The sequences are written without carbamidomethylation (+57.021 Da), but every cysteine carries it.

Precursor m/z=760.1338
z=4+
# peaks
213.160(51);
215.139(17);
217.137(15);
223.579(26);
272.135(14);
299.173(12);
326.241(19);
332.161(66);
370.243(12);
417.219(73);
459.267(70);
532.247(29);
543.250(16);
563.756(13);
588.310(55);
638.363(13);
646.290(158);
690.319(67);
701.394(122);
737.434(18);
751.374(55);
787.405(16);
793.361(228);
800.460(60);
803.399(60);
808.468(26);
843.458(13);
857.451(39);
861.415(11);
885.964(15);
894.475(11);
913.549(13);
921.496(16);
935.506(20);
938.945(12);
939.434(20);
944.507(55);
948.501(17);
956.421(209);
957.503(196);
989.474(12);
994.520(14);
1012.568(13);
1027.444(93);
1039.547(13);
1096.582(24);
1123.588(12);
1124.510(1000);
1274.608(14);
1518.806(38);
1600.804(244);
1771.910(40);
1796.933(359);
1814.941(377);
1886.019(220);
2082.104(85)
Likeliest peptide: RDAEAFLGEAVDRAVITVPAYFNDNQR
Estimated probability: 99%
Runners-up: none in contention
Modifications: none | Formula: C133H205N39O43 | Calculated monoisotopic mass: 3036.5053 Da | Source protein: Chaperone protein DnaK (dnaK, A0A060HMF2) | Organism: Nitrososphaera viennensis | Precursor neutral mass: 3036.506 Da
Annotation:
| m/z | ion |
|---|---|
| 213.160 | internal VI |
| 215.139 | internal IT |
| 272.135 | b2 |
| 332.161 | internal PAY |
| 417.219 | y3 |
| 532.247 | y4 |
| 543.250 | b5 |
| 646.290 | y5 |
| 690.319 | b6 |
| 751.374 | b14++ |
| 793.361 | y6 |
| 803.399 | b7 |
| 857.451 | b16++ |
| 948.501 | b18-H2O++ |
| 956.421 | y7 |
| 957.503 | b18++ |
| 989.474 | b9 |
| 1027.444 | y8 |
| 1124.510 | y9 |
| 1274.608 | b12 |
| 1600.804 | b15 |
| 1796.933 | b17-H2O |
| 1814.941 | b17 |
| 2082.104 | b20 |

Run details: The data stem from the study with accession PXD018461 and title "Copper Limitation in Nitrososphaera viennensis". Species of origin: Nitrososphaera viennensis EN76. Sample details: strain: EN76; material: cells; treatment: copper limitation (TETA chelator); time: 13 days; extract: TRIzol protein extract. Proteolysis was carried out with trypsin. The peptides were measured on Q Exactive Plus. These are deconvoluted peaks, so an ion of higher charge, the precursor included, can appear at its 1+ m/z.